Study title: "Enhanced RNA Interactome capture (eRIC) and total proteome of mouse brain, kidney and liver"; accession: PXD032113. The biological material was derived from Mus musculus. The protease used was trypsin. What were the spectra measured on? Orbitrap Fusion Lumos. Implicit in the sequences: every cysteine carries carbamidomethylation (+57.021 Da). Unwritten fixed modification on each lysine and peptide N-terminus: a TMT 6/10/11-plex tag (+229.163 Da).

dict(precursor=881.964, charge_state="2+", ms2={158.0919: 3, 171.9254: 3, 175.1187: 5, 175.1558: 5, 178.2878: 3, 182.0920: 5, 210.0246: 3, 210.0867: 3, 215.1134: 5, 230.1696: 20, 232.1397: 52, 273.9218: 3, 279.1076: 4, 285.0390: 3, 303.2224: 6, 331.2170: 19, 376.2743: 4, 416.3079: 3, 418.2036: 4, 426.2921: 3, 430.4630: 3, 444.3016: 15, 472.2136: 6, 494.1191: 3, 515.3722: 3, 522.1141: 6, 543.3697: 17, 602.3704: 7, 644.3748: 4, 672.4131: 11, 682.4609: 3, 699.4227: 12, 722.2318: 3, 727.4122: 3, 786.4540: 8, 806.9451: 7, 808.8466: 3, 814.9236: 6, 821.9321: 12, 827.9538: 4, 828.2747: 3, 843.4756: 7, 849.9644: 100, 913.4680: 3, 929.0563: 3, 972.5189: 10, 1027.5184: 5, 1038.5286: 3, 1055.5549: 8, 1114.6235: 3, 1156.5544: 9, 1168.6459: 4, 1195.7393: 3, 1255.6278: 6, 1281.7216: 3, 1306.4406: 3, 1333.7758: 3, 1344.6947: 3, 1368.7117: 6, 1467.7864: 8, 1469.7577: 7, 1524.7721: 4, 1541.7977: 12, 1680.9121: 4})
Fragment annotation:
mz,ion
175.1187,y1 +R
232.1397,y2 +G
418.2036,y4 +AD
644.3748,y6 +IL
331.2170,b1 +T
444.3016,b2 +L
543.3697,b3 +V
672.4131,b4 +E
786.4540,b5 +N
843.4756,b6 +G
972.5189,b7 +E
158.0919,y1-17
215.1134,y2-17
727.4122,y7-64
913.4680,y9-64
1027.5184,y10-64
1156.5544,y11-64
1255.6278,y12-64
1368.7117,y13-64
426.2921,b2-18
1055.5549,b8-64
1168.6459,b9-64
1281.7216,b10-64
1467.7864,b12-64
303.2224,a1
416.3079,a2
515.3722,a3
849.9644,parent-64^2
230.1696,cleaved tag
Match: TLVENGEM(+15.99)ILADGR, 99%
Modified residues: oxidation on M8; Chemical formula: C71[13C]4H128N19[15N]O26S; Bonds covered: 11 of 13; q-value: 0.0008